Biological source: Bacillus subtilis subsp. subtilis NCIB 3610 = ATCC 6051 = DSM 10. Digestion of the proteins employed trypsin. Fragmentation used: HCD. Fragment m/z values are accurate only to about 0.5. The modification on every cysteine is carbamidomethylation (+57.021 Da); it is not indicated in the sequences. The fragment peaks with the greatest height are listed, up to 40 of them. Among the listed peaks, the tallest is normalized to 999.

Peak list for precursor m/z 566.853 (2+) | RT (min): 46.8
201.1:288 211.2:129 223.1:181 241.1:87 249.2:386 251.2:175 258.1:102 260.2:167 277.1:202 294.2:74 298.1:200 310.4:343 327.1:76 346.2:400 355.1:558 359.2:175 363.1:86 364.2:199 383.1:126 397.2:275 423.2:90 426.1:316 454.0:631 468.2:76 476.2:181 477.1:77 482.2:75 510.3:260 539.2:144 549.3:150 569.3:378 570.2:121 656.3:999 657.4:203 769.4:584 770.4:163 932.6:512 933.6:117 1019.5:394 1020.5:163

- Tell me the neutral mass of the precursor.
  The expression (m/z − 1.00728) × 2 evaluates to 1131.691 Da.

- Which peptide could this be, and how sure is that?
  LSYISPIVIK (confidence 99%)

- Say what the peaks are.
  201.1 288 b2
211.2 129 none
223.1 181 none
241.1 87 none
249.2 386 none
251.2 175 none
258.1 102 none
260.2 167 y2
277.1 202 none
294.2 74 none
298.1 200 none
310.4 343 none
327.1 76 none
346.2 400 b3-H2O
355.1 558 none
359.2 175 y3
363.1 86 none
364.2 199 b3
383.1 126 none
397.2 275 none
423.2 90 none
426.1 316 none
454.0 631 none
468.2 76 none
476.2 181 none
477.1 77 none
482.2 75 none
510.3 260 y9++
539.2 144 none
549.3 150 none
569.3 378 y5
570.2 121 y5 13C
656.3 999 y6
657.4 203 y6 13C
769.4 584 y7
770.4 163 y7 13C
932.6 512 y8
933.6 117 y8 13C
1019.5 394 y9
1020.5 163 y9 13C

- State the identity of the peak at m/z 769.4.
  The identity of the m/z 769.4 peak is y7: the last 7 residues (ISPIVIK), charge 1+.

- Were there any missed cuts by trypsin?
  There are none.